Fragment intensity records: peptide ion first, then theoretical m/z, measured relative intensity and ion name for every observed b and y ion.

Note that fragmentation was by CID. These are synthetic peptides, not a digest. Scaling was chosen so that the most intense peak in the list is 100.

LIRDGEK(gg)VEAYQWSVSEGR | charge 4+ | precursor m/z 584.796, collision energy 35
224.611,3% y4++
227.175,1% b2
232.140,8% y2
274.145,7% y5++
317.661,4% y6++
342.687,2% b6++
361.183,14% y3
383.277,3% b3
385.544,1% b9+++
410.701,11% y7++
448.215,100% y4
463.756,13% b7++
474.730,4% y8++
498.303,3% b4
506.263,49% b12+++
513.291,16% b8++
547.283,60% y5
551.606,23% y13+++
555.325,3% b5
556.262,8% y9++
568.290,60% b13+++
577.812,3% b9++
591.781,15% y10++
597.300,31% b14+++
613.330,6% b10++
613.627,8% y15+++
630.323,7% b15+++
634.315,42% y6
656.302,5% y11++
659.334,25% b16+++
684.367,6% b6
694.862,19% b11++
702.348,4% b17+++
704.003,7% y17+++
705.836,4% y12++
721.355,1% b18+++
741.698,1% y18+++
758.891,48% b12++
820.395,20% y7
826.905,1% y13++
851.931,41% b13++
895.447,29% b14++
926.505,1% b7
944.981,7% b15++

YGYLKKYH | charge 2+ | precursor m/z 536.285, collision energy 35
156.077,23% y1
221.092,19% b2
288.169,1% y4++
319.140,39% y2
344.711,9% y5++
384.155,83% b3
426.242,100% y6++
447.235,51% y3
454.753,87% y7++
458.750,4% b7++
497.239,22% b4
575.330,95% y4
625.334,12% b5
688.414,72% y5
753.429,34% b6
851.477,15% y6
908.499,12% y7
916.493,55% b7

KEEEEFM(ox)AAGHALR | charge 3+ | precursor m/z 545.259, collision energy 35
175.119,7% y1
248.653,14% y4++
258.145,2% b2
277.164,9% y5++
288.203,7% y2
312.682,12% y6++
348.201,9% y7++
359.240,21% y3
387.187,5% b3
421.719,12% y8++
470.192,30% b7++
495.253,21% y9++
496.299,30% y4
505.710,7% b8++
516.230,5% b4
553.320,79% y5
559.774,7% y10++
624.358,63% y6
638.269,9% b11++
645.273,12% b5
673.788,7% b12++
688.817,42% y12++
695.395,47% y7
730.330,9% b13++
753.338,100% y13++
792.341,23% b6
842.430,5% y8
939.376,7% b7
1010.414,7% b8
1138.472,2% b10